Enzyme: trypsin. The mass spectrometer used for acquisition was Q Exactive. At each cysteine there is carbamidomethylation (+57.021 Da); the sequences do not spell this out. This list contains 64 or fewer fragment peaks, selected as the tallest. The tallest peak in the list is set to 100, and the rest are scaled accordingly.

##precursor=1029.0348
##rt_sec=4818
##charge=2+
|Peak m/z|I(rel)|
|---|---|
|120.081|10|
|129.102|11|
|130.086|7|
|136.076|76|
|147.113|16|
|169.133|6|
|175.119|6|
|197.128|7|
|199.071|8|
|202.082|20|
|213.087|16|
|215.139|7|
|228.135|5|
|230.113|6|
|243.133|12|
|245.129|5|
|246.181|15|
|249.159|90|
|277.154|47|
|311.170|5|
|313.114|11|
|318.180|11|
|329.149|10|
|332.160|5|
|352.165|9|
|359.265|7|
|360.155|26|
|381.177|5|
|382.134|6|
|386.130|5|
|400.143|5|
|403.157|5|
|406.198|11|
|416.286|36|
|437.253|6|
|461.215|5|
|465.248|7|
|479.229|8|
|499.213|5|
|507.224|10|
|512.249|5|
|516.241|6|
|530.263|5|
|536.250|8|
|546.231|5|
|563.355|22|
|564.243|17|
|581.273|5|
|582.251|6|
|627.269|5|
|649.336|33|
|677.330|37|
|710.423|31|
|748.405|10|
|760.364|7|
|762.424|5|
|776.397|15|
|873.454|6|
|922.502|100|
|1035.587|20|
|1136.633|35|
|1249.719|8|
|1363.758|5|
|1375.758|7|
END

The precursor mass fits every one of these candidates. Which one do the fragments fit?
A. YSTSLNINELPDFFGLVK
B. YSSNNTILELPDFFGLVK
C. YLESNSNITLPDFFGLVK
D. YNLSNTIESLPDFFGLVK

C. Number of matched b and y ions: 8 for A, 8 for B, 13 for C and 8 for D.

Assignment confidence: very high, 99%
Fragment assignments:
120.081,Imm-F
129.102,y1-H2O
130.086,y1-NH3
136.076,Imm-Y
147.113,y1
197.128,int. IT-H2O
202.082,int. SN
213.087,int. PD
215.139,int. IT
228.135,int. NI
243.133,int. LE
246.181,y2
249.159,a2
277.154,b2
318.180,int. FGL
352.165,int. FFG
359.265,y3
360.155,int. PDF
403.157,int. SNSN
406.198,b3
416.286,y4
465.248,int. FFGL
507.224,int. PDFF
563.355,y5
564.243,int. PDFFG
677.330,int. PDFFGL
710.423,y6
922.502,y8
1035.587,y9
1136.633,y10
1249.719,y11
1363.758,y12